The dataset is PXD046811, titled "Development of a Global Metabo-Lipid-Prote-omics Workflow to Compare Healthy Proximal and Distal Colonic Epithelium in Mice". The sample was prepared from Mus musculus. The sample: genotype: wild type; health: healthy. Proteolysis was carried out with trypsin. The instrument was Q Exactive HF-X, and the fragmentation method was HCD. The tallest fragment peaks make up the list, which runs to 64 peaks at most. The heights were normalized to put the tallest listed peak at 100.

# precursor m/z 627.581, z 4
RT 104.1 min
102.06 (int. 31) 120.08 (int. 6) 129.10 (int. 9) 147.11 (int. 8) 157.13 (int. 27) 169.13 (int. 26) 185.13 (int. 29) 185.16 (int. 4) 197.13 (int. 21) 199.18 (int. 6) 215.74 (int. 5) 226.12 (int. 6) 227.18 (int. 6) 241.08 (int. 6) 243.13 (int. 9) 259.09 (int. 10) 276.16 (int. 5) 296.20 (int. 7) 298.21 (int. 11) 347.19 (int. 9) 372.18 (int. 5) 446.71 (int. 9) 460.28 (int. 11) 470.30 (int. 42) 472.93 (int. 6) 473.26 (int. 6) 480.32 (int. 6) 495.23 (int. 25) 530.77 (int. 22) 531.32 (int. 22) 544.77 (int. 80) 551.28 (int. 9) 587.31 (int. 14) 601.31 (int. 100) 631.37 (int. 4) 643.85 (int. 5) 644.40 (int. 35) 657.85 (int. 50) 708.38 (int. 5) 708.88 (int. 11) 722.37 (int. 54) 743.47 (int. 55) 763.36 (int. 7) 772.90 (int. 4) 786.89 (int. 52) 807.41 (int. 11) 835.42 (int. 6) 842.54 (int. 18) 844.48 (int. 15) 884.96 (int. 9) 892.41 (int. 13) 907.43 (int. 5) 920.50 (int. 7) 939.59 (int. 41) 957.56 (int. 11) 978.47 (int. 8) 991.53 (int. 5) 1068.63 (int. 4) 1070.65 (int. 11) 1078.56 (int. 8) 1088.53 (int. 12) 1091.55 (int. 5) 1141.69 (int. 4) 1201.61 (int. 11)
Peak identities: 129.10 is y1-H2O | 147.11 is y1 | 157.13 is a2 | 185.13 is b2 | 472.93 is y14^3 | 473.26 is y14^3 isotope | 587.31 is y17^3 | 708.88 is y14^2 | 807.41 is y7 | 920.50 is y8 | 978.47 is b10 | 991.53 is y9 | 1078.56 is y10 | 1091.55 is b11
Call: LANAAGHLDDLPGALSALSDLHAHK
Certainty: 0.90
Modified residues: none
Formula: C109H175N33O35
Cleavages seen: 9 of 24
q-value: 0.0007
Precursor neutral mass: 2506.295 Da